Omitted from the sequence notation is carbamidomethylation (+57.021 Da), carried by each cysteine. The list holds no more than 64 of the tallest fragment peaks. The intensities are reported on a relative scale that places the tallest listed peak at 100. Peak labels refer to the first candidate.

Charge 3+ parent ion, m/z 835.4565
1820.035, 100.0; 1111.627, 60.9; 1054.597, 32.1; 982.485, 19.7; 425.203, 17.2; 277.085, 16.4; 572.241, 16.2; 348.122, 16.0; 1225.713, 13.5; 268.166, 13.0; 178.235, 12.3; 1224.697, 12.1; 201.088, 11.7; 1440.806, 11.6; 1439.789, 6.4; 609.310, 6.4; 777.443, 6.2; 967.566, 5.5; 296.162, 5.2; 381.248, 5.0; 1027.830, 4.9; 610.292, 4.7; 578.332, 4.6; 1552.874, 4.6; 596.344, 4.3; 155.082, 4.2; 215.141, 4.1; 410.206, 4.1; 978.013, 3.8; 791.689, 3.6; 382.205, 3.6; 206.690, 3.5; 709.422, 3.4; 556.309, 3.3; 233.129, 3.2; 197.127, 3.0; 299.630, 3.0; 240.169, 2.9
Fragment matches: 155.082 int(PG) | 197.127 a2 | 201.088 int(AE) | 268.166 a3 | 277.085 int(EM[Oxidation]) | 296.162 b3 | 348.122 int(AEM[Oxidation]) | 381.248 int(LPGI) | 425.203 b4 | 556.309 y10++ | 572.241 b5 | 1054.597 y9 | 1111.627 y10 | 1224.697 y11 | 1439.789 y13 | 1552.874 y14 | 1820.035 y17
Putative IDs:
1) [Gln->pyro-Glu]-QIAEM[Oxidation]LPGILSQLGPEGLNQLKR: fairly high, 90%
Modified residues: cyclisation to pyroglutamate on the N-terminus and oxidation on M5 | Formula: C110H186N30O34S | Theoretical neutral mass: 2503.3468 Da | Error: +0.3 ppm | Explained intensity: 72% | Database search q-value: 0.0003 | Observed mass: 2503.348 Da

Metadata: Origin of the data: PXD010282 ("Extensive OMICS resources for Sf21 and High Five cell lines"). The study covers Spodoptera frugiperda and Trichoplusia ni. Conditions of this sample: strain: High Five; material: cells; extract: tryptic peptides, high pH reversed-phase prefractionated; method: MaxQuant Andromeda peak list, HCD FTMS. Proteolytic enzyme: trypsin. Fragment m/z values are singly charged equivalents where a charge could be assigned, and as recorded otherwise.